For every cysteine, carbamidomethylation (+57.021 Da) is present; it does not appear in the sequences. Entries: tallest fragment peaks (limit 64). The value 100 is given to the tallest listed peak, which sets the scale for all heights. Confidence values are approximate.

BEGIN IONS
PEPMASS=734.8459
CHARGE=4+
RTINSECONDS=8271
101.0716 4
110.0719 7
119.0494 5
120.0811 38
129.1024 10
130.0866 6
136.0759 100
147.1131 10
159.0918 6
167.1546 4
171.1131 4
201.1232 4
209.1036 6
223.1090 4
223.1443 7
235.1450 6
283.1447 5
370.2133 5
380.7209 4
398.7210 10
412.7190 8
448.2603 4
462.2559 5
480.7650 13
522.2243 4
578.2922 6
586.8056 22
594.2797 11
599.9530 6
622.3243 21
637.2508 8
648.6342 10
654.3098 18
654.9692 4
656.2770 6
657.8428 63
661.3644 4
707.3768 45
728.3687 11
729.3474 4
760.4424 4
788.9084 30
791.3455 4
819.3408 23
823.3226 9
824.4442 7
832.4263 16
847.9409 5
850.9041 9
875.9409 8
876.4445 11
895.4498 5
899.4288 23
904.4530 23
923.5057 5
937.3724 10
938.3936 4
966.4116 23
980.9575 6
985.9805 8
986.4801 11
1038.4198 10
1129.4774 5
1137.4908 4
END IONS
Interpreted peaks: 136.0759: immonium Y; 657.8428: y13++; 707.3768: y14++; 120.0811: immonium F; 788.9084: y15++; 904.4530: y18++; 819.3408: b7; 966.4116: b8; 586.8056: y11++; 622.3243: y12++; 832.4263: y16++; 480.7650: y9++; 986.4801: y19++ 13C; 876.4445: y17++ 13C; 875.9409: y17++; 985.9805: y19++; 110.0719: immonium H; 578.2922: y11-NH3++; 656.2770: b6; 209.1036: b2; 1129.4774: b9; 895.4498: y18-H2O++; 201.1232: LS internal; 791.3455: a7; 101.0716: immonium Q; 171.1131: VA internal
Rank 1: AHQDFGYFYGSSYVAAPDSSRTPGLSR
Assignment confidence: very high
Calculated monoisotopic mass: 2935.3525 Da | Error: +0.7 ppm | Bonds covered: 13 of 26 | Protein's organism: Homo sapiens | Measured neutral mass: 2935.354 Da | Residues whose order the peaks leave open: A1-H2, Q3-G6, P17-D18, S19-R27

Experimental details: In terms of species, the sample is from Homo sapiens. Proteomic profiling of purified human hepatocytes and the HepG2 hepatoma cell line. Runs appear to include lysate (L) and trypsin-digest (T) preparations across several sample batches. Experimental condition: method: Q Exactive, LC-MS/MS. The digestion used trypsin. Ions fragmented via HCD.